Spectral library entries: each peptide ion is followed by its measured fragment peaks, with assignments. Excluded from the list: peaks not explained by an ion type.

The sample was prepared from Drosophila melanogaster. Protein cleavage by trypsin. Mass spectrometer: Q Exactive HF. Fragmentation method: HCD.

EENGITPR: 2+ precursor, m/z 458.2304
70.07 88 immonium P
84.05 272 immonium E-H2O
86.10 349 immonium L/I
87.06 139 immonium N
102.06 192 a1
172.07 132 NG internal
175.12 354 y1
231.10 242 a2
241.08 256 b2-H2O
255.15 72 y2-NH3
259.09 81 b2
272.17 624 y2
355.13 206 b3-H2O
373.22 999 y3
412.15 309 b4-H2O
430.15 57 b4
486.30 160 y4
543.33 479 y5
640.34 144 y6-NH3
657.37 529 y6
ID confidence: 0.99

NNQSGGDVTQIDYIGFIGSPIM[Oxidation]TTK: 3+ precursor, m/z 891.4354
212.10 38 TQ-H2O internal
229.09 59 b2
230.11 57 TQ internal
318.18 39 IGF internal
334.18 37 YIG internal
349.21 71 y3
357.15 72 b3
432.24 61 y4-CH4SO
444.19 64 b4
458.23 65 TQID internal
496.24 98 y4
642.38 160 y6-CH4SO
673.26 75 b7
706.38 326 y6
729.42 92 y7-CH4SO
754.32 39 b8-H2O
755.30 126 b8-NH3
772.32 142 b8
786.44 374 y8-CH4SO
793.41 240 y7
832.43 78 y8-H2O
850.44 999 y8
855.37 54 b9-H2O
856.35 68 b9-NH3
873.38 130 b9
899.52 104 y9-CH4SO
963.52 310 y9
983.43 72 b10-H2O
984.41 74 b10-NH3
1001.43 186 b10
1046.59 62 y10-CH4SO
1097.49 61 b11-NH3
1103.61 264 y11-CH4SO
1110.59 120 y10
1114.52 90 b11
1149.59 68 y11-H2O
1167.61 612 y11
1211.54 43 b12-H2O
1212.51 67 b12-NH3
1216.70 46 y12-CH4SO
1229.54 384 b12
1280.68 66 y12
1375.58 71 b13-NH3
1392.60 131 b13
1545.70 41 b15-NH3
1558.79 44 y14
1562.70 49 b15
ID confidence: 0.99

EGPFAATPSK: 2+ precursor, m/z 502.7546
70.07 999 immonium P
74.06 72 immonium T
84.08 121 immonium K-NH3
102.06 75 a1
129.10 155 y1-H2O
130.09 113 y1-NH3
147.11 263 y1
169.06 71 b2-H2O
217.13 421 PF-CO internal
234.15 96 y2
245.13 145 PF internal
266.11 512 b3-H2O
313.19 85 y3-H2O
316.16 71 PFA internal
331.20 878 y3
409.72 403 y8^2+
413.18 289 b4-H2O
432.25 315 y4
484.22 138 b5-H2O
485.27 169 y5-H2O
556.31 87 y6-H2O
574.32 830 y6
721.39 440 y7
840.38 94 b9-H2O
ID confidence: 0.99

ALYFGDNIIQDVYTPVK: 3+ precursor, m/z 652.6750
136.08 646 immonium Y
147.11 199 y1
157.13 449 a2
169.13 109 PV-CO internal
185.13 246 b2
197.13 130 PV internal
242.15 74 IQ internal
244.09 136 QD internal
265.12 74 YT internal
283.14 181 YF-CO internal
287.10 68 GDN internal
311.14 84 YF internal
343.23 854 y3
348.19 189 b3
434.17 128 FGDN internal
444.28 320 y4
466.25 124 y8-H2O^2+
483.19 135 YFGD internal
589.34 81 y5-H2O
607.35 340 y5
667.32 79 b6
706.41 277 y6
764.33 124 b7-NH3
781.35 227 b7
821.44 679 y7
877.41 133 b8-NH3
894.44 356 b8
932.48 356 y8-NH3
949.50 999 y8
1062.59 378 y9
1461.75 99 y13
ID confidence: 0.99

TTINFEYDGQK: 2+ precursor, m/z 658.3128
101.07 46 immonium Q
120.08 80 immonium F
129.10 175 y1-H2O
130.09 280 y1-NH3
136.08 168 immonium Y
147.11 164 y1
175.11 366 a2
185.09 268 b2-H2O
187.14 128 TI-CO internal
197.13 48 TI-H2O internal
203.10 486 b2
215.14 72 TI internal
228.14 290 IN internal
262.12 48 NF internal
298.18 233 b3-H2O
332.19 317 y3
391.16 78 NFE internal
430.23 50 b4
447.22 193 y4
610.28 304 y5
721.32 101 y6-H2O
739.33 407 y6
886.40 645 y7
983.41 242 y8-NH3
1000.44 999 y8
1096.48 73 y9-NH3
1113.53 407 y9
ID confidence: 0.99

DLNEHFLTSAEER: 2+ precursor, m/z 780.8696
110.07 308 immonium H
175.12 182 y1
201.12 188 a2
229.12 100 b2
304.16 257 y2
545.27 224 y9^2+
591.27 125 y5
609.26 225 b5
692.32 401 y6
723.36 107 y12^2+
728.33 123 a6
756.33 190 b6
805.41 636 y7
952.48 999 y8
1089.53 491 y9
1218.57 179 y10
ID confidence: 0.99